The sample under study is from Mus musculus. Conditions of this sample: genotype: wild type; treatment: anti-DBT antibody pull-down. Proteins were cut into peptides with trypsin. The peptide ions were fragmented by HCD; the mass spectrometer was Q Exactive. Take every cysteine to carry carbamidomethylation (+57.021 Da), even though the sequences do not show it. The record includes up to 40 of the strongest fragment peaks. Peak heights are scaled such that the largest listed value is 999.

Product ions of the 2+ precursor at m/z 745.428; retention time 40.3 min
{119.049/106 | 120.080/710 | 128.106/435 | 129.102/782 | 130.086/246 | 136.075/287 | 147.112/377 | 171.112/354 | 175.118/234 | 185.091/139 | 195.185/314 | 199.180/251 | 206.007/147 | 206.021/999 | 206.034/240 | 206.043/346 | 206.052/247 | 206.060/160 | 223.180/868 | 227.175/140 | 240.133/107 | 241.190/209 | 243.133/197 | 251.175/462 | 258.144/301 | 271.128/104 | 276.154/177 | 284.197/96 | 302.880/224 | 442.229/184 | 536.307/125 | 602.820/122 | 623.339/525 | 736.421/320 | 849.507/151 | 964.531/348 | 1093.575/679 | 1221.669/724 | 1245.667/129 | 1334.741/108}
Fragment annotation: 147.112 (y1); 276.154 (y2); 536.307 (y4); 623.339 (y5); 736.421 (y6); 849.507 (y7); 964.531 (y8); 1093.575 (y9); 227.175 (b2); 129.102 (y1-H2O); 130.086 (y1-NH3); 258.144 (y2-H2O); 1245.667 (y10-H2O); 199.180 (a2); 120.080 (imm(F))
Top candidate: ILK(+42.01)EDILSFLEK - leaning; (+42.01)-ILKEDILSFLEK - doubtful
Source protein: Lipoamide acyltransferase component of branched-chain alpha-keto acid dehydrogenase complex, mitochondrial (Dbt, P53395); Position in protein: 200-211; Taxon: Mus musculus